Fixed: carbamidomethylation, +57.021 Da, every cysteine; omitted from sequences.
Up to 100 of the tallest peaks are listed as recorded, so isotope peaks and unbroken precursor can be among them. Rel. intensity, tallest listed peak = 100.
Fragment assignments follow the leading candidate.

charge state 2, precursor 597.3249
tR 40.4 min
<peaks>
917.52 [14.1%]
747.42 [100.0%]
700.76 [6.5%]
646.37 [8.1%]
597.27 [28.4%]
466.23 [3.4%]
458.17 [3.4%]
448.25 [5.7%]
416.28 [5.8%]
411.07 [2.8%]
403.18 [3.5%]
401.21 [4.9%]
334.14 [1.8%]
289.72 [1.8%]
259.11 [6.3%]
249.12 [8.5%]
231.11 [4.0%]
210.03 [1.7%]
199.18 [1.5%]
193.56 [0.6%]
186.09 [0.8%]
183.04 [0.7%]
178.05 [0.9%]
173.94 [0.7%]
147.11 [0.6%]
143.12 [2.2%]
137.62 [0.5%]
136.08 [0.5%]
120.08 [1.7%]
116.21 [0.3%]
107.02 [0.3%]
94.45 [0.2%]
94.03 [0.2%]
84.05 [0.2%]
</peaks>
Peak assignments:
ion	m/z
y1 +K	147.11
y4 +AVV	416.28
y6 +TE	646.37
y7 +T	747.42
y9 +GI	917.52
b3 +EFG	334.14
b2-H2O	259.11
a2	249.12
int. TTEA	403.18
Imm-F	120.08
Best hit: EFGITTEAVVK 99%
Modified residues: none | Molecular formula: C54H88N12O18 | Calculated mass: 1192.6340 Da | Bond coverage: 6 of 10 | Observed mass: 1192.635 Da | Order taken from the database: E1-F2, T6-E7, A8-V10

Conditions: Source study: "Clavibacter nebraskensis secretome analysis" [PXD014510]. Sample origin: Clavibacter nebraskensis NCPPB 2581. Cleaved with trypsin. Mass spectrometer used: Q Exactive.